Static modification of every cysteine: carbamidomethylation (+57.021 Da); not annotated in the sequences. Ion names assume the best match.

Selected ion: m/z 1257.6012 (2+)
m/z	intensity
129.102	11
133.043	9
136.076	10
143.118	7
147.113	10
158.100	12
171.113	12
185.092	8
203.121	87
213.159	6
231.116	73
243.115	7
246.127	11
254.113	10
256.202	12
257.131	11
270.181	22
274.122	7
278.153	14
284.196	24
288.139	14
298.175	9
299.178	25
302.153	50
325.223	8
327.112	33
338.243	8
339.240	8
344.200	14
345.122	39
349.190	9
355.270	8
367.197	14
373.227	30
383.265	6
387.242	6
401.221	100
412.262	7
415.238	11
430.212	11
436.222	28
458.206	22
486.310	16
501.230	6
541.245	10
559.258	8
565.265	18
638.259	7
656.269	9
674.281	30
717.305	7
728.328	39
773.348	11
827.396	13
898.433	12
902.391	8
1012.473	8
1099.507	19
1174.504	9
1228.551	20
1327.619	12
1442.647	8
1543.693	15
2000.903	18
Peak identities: 129.102 (y1-H2O), 133.043 (imm C(cam)), 136.076 (imm Y), 143.118 (int. IG-CO), 147.113 (y1), 171.113 (int. IG), 185.092 (int. PS), 203.121 (a2), 213.159 (int. VI), 231.116 (b2), 246.127 (int. CI-CO), 270.181 (int. VIG), 274.122 (int. CI), 278.153 (y2), 284.196 (int. IGI), 298.175 (int. IPS), 327.112 (int. PSC-H2O), 344.200 (b3), 345.122 (int. PSC), 349.190 (y3), 373.227 (a4), 383.265 (int. VIGI), 401.221 (b4), 436.222 (y4), 458.206 (int. IPSC), 565.265 (y5), 674.281 (int. PSCITD), 728.328 (y6), 827.396 (y7), 898.433 (y8), 1012.473 (y9), 1099.507 (y10), 1228.551 (y11), 1327.619 (y12), 1442.647 (y13), 1543.693 (y14), 2000.903 (y18)
Possible peptides: {"MVIGIPSCITDVESNAVYESAMK": "secure, 99%"}
Modified residues: only the fixed ones | Formula: C107H176N26O37S3 | Calculated mass: 2513.1852 Da | Mass error: +1.1 ppm | Matched intensity: 72% | Backbone bonds with an ion: 18 of 22 | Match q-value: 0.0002 | Protein match: Cell shape-determining protein MreB (mreB, Q73N07) | Location: 103-125 | Residues whose order the peaks leave open: M1-V2, P6-I9

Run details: Organism: Treponema denticola ATCC 35405. Sample conditions: strain: ATCC 35405. Digestion protease: trypsin. Instrument used: Q Exactive.